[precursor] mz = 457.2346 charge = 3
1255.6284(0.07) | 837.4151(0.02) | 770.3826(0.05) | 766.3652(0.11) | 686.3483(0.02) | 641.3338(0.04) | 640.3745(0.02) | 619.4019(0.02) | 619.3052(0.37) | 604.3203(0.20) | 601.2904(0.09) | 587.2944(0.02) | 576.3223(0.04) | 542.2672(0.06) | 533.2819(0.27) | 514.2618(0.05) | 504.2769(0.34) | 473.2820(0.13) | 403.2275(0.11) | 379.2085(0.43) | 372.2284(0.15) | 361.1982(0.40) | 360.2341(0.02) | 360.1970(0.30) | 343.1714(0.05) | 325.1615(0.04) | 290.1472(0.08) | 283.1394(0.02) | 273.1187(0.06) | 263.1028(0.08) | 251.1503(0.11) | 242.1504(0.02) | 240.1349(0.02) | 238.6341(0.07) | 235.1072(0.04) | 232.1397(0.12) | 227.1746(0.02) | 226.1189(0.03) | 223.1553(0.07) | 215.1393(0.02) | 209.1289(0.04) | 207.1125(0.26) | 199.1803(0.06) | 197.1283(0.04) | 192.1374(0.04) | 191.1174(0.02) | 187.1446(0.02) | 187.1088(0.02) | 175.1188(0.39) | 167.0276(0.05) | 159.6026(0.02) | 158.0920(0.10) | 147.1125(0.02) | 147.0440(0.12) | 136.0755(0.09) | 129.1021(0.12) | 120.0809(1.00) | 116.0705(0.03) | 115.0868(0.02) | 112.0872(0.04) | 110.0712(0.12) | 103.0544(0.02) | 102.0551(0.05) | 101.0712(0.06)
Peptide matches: {"HIQPGAFDTLDR": 0.99}
Modifications: none
Monoisotopic mass: 1368.6786 Da
Intensity explained: 69%
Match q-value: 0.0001
Protein's organism: Homo sapiens
Observed mass: 1368.682 Da
Order not shown by the fragments: H1-I2
Fragment ions:
- 120.0809: imm. F
- 379.2085: b3
- 361.1982: b3-H2O
- 175.1188: y1
- 619.3052: y5
- 504.2769: y4
- 533.2819: b5
- 604.3203: b6
- 110.0712: imm. H
- 766.3652: y6
- 251.1503: b2
- 403.2275: y3
- 158.0920: y1-NH3
- 601.2904: y5-H2O
- 263.1028: FD internal
- 290.1472: y2
- 238.6341: b4++
- 223.1553: a2
- 101.0712: imm. Q
- 273.1187: y2-NH3
- 112.0872: imm. R-NH3
- 576.3223: a6
- 235.1072: FD-CO internal
- 197.1283: TL-H2O internal
- 226.1189: QP internal
- 215.1393: TL internal
- 187.1446: TL-CO internal
- 837.4151: y7
- 283.1394: QPG internal
- 587.2944: b6-NH3
- 242.1504: IQ internal

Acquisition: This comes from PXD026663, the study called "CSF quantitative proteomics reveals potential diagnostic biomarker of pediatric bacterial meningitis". Organism(s): Homo sapiens. CSF 50 ul, RapigestSF denaturation, DTT reduction, IAM alkylation, overnight trypsin digestion, desalting; nanoLC (EASY-nLC 1000) Q Exactive Plus, 120 min gradient, DDA HCD. The sample: material: cerebrospinal fluid. Digestion: trypsin. Multiply charged fragments may be listed at their singly charged m/z, since the data were charge-deconvoluted.